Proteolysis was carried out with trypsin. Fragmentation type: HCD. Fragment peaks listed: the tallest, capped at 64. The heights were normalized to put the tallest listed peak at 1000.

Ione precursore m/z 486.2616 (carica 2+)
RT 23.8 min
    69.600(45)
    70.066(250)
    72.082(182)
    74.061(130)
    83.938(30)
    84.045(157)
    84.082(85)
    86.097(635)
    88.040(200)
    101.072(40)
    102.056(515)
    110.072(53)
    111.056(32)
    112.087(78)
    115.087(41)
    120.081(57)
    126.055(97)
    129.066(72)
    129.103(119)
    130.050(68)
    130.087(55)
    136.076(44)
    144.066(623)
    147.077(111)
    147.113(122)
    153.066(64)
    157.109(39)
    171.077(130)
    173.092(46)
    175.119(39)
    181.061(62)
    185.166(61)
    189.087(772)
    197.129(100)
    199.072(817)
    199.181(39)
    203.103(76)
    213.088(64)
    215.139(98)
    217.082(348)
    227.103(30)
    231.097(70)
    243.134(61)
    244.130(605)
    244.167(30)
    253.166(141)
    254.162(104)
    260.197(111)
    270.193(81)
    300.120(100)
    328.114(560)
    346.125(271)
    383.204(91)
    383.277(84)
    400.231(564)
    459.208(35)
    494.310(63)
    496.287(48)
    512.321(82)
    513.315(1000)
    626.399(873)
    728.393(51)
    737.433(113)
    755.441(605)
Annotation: [(175.119, "y1"), (513.315, "y4"), (626.399, "y5"), (755.441, "y6"), (217.082, "b2"), (346.125, "b3"), (459.208, "b4"), (157.109, "y1-18"), (270.193, "y2-18"), (496.287, "y4-17"), (737.433, "y6-18"), (199.072, "b2-18"), (328.114, "b3-18"), (102.056, "a1"), (189.087, "a2"), (215.139, "internal EI-28"), (243.134, "internal EI"), (70.066, "immonium P"), (84.045, "immonium E-18"), (86.097, "immonium L/I"), (101.072, "immonium Q"), (112.087, "immonium R-17")]
Likeliest peptide: ESEIQPLR
Estimated probability: 99%
Elemental formula: C41H70N12O15
Cleavages seen: 4 of 7
Order not shown by the fragments: E1-S2, Q5-L7